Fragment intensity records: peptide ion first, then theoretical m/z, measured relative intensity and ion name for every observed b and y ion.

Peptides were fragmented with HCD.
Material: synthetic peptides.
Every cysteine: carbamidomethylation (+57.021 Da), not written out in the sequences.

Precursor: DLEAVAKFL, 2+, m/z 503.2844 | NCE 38
132.1019|22 <y1>,
229.1183|100 <b2>,
279.1703|36 <y2>,
289.1891|3 <y5++>,
358.1609|48 <b3>,
407.2653|42 <y3>,
429.1980|20 <b4>,
478.3024|29 <y4>,
528.2664|4 <b5>,
577.3708|7 <y5>,
599.3035|2 <b6>,
648.4079|7 <y6>,
777.4505|4 <y7>,
874.4669|2 <b8>

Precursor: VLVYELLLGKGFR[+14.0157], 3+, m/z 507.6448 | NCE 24
213.1598|22 <b2>,
312.2282|3 <b3>,
393.2245|1 <y3>,
459.3002|3 <y8++>,
523.8215|6 <y9++>,
578.3409|5 <y5>,
605.3531|41 <y10++>,
654.8873|100 <y11++>,
691.4250|3 <y6>,
711.4294|19 <y12++>,
804.5090|2 <y7>

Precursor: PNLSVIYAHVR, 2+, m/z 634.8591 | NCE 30
175.1190|10 <y1>,
212.1030|98 <b2>,
274.1874|5 <y2>,
325.1870|39 <b3>,
411.2463|11 <y3>,
412.2191|16 <b4>,
472.7693|3 <y8++>,
482.2834|21 <y4>,
511.2875|9 <b5>,
529.3113|5 <y9++>,
586.3328|7 <y10++>,
624.3715|6 <b6>,
645.3467|57 <y5>,
758.4308|82 <y6>,
787.4349|2 <b7>,
857.4992|49 <y7>,
944.5312|100 <y8>,
995.5309|3 <b9>,
1057.6152|52 <y9>,
1171.6582|22 <y10>

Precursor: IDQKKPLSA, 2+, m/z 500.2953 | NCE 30
177.0870|29 <y2>,
229.1183|24 <b2>,
290.1711|3 <y3>,
357.1768|7 <b3>,
386.2398|44 <y7++>,
387.2238|21 <y4>,
412.2554|10 <b7++>,
443.7533|100 <y8++>,
455.7715|4 <b8++>,
515.3188|19 <y5>,
613.3668|7 <b5>,
643.4138|23 <y6>,
710.4196|10 <b6>,
771.4723|16 <y7>,
823.5036|8 <b7>,
886.4993|26 <y8>

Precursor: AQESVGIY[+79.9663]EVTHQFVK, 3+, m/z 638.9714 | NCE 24
147.1128|4 <y1>,
200.1030|42 <b2>,
246.1812|2 <y2>,
261.1577|1 <y4++>,
329.1456|10 <b3>,
393.2496|1 <y3>,
416.1776|3 <b4>,
515.2460|2 <b5>,
521.3082|2 <y4>,
615.7814|5 <y9++>,
658.3671|2 <y5>,
672.3234|4 <y10++>,
700.8341|59 <y11++>,
750.3683|19 <y12++>,
759.4148|4 <y6>,
793.8843|43 <y13++>,
858.4056|100 <y14++>,
987.5258|2 <y8>,
1230.5554|4 <y9>

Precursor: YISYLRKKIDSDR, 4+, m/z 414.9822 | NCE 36
175.1190|95 <y1>,
277.1547|4 <b2>,
290.1459|5 <y2>,
367.1956|2 <y6++>,
377.1779|93 <y3>,
377.5595|9 <y9+++>,
389.2412|15 <b9+++>,
431.9140|17 <y10+++>,
460.9247|51 <y11+++>,
492.2049|72 <y4>,
498.6193|4 <y12+++>,
509.2936|12 <y8++>,
565.8356|72 <y9++>,
605.2889|46 <y5>,
647.3673|47 <y10++>,
690.8834|100 <y11++>,
733.3839|10 <y6>,
861.4789|9 <y7>

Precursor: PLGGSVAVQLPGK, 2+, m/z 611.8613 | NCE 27
147.1128|4 <y1>,
204.1343|6 <y2>,
211.1441|52 <b2>,
268.1656|13 <b3>,
301.1870|88 <y3>,
325.1870|11 <b4>,
412.2191|10 <b5>,
414.2711|16 <y4>,
511.2875|9 <b6>,
542.3297|14 <y5>,
563.3350|6 <y12++>,
582.3246|11 <b7>,
641.3981|14 <y6>,
681.3930|8 <b8>,
712.4352|37 <y7>,
809.4516|12 <b9>,
811.5036|13 <y8>,
898.5356|8 <y9>,
922.5356|19 <b10>,
955.5571|11 <y10>,
1012.5786|100 <y11>,
1125.6626|18 <y12>